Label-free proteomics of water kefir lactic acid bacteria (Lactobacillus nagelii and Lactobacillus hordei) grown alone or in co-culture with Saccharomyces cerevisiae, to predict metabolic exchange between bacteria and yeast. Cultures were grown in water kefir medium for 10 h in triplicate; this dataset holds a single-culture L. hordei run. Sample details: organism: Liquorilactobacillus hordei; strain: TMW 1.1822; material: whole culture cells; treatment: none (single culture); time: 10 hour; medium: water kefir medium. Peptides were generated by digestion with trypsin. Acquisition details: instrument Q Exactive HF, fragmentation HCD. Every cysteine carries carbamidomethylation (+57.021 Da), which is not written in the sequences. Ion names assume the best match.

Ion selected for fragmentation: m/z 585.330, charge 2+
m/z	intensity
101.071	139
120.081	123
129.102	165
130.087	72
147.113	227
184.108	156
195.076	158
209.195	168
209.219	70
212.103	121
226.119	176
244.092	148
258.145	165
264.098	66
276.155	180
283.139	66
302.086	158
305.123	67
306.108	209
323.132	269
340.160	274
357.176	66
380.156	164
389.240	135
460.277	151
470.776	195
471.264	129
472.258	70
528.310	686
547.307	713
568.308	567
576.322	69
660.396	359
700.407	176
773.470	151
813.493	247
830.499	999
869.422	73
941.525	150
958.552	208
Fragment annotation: 147.113 = y1 +K, 276.155 = y2 +E, 389.240 = y3 +L, 460.277 = y4 +A, 547.307 = y5 +S, 660.396 = y6 +I, 773.470 = y7 +L, 830.499 = y8 +G, 958.552 = y9 +Q, 528.310 = y10²⁺ +P, 212.103 = b2 +NP, 340.160 = b3 +Q, 129.102 = y1-H2O, 130.087 = y1-NH3, 258.145 = y2-H2O, 941.525 = y9-NH3, 470.776 = y9-H2O²⁺, 471.264 = y9-NH3²⁺, 195.076 = b2-NH3, 323.132 = b3-NH3, 380.156 = b4-NH3, 184.108 = a2, 576.322 = precursor-H2O²⁺, 226.119 = internal PQ, 283.139 = internal PQG, 101.071 = Q immonium
First choice: NPQGLISALEK
Chance of being right: 99%
Calculated monoisotopic mass: 1168.6452 Da; Share of listed intensity explained: 74%; Bonds covered: 10 of 10; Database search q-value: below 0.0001; From protein: Protease HtpX homolog (htpX, A0A3Q8C8U4); Residues: 236-246; Measured neutral mass: 1168.645 Da